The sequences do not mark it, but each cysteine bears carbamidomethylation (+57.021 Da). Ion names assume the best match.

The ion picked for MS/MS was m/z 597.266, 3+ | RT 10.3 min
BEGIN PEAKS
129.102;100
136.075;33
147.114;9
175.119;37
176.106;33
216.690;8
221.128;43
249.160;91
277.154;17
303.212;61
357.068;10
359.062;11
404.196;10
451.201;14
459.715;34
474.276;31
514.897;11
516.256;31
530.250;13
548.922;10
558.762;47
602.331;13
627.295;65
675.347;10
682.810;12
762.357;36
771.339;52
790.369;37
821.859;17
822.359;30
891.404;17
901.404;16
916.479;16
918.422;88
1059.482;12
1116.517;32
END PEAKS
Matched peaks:
175.119  y1
303.212  y2
474.276  y4
602.331  y5
762.357  y6
891.404  y7
1059.482  y9
530.250  y9 2+
1116.517  y10
558.762  y10 2+
627.295  y11 2+
771.339  y13 2+
821.859  y14 2+
682.810  y12-NH3 2+
221.128  a2
822.359  y14 2+ isotope
Candidate peptides:
1. FTCQHGPAECQGNKR [99%]
Elemental formula: C72H112N26O24S2
Calculated mass: 1788.7784 Da
Backbone bonds with an ion: 11 of 14
From protein: Gamma-interferon inducible lysosomal thiol reductase (100121049, A0A7M7G873)
Protein positions: 77-91
Measured neutral mass: 1788.776 Da
Residues the ladder does not order: C3-Q4, P7-A8, G12-N13

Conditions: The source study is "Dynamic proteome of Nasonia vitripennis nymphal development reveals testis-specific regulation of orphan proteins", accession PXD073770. The sample was taken from Nasonia vitripennis. Protein cleavage by trypsin. The peptides were measured on Q Exactive HF.